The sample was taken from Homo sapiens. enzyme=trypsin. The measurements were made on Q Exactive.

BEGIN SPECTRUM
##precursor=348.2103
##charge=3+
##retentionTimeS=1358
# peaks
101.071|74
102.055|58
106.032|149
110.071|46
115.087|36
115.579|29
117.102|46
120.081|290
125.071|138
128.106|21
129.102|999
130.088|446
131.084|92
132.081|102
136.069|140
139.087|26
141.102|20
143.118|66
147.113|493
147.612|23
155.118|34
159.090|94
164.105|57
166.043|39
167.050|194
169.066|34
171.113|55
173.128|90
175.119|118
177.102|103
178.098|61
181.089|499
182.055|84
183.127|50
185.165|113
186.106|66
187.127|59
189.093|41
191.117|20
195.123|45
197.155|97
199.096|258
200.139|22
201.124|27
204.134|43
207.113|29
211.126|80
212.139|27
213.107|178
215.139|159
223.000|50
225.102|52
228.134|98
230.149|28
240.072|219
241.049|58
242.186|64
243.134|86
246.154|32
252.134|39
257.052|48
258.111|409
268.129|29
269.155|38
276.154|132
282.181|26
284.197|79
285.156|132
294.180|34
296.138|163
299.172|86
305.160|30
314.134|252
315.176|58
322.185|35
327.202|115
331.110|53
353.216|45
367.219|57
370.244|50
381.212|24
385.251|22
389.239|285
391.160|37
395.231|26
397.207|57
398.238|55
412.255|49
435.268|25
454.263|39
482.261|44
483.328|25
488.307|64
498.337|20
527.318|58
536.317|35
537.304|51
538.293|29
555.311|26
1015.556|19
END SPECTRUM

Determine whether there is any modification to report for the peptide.
No modification to report.

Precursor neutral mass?
1041.609 Da, calculated as (m/z − 1.00728) × 3.

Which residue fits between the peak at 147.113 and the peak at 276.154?
Peak-to-peak difference 129.041; matches glutamate (E), residue mass 129.043.

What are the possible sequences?
KIPDTVLEK (confidence 99%)

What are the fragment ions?
102.06 [E immonium], 129.10 [y1-H2O], 130.09 [y1-NH3], 147.11 [y1], 195.12 [y3++], 242.19 [b2], 269.16 [b5-H2O++], 276.15 [y2], 389.24 [y3], 454.26 [b4], 488.31 [y4], 527.32 [a5], 537.30 [b5-H2O], 538.29 [b5-NH3], 555.31 [b5]

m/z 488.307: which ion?
Peak m/z 488.307 -> y4: the last 4 residues (VLEK), charge 1+.

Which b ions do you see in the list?
b2, b4 and b5.

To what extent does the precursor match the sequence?
From the calculated m/z, 348.2096, an error of +2.0 ppm follows.

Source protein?
DNA-dependent protein kinase catalytic subunit (PRKDC, P78527), residues 165 to 173.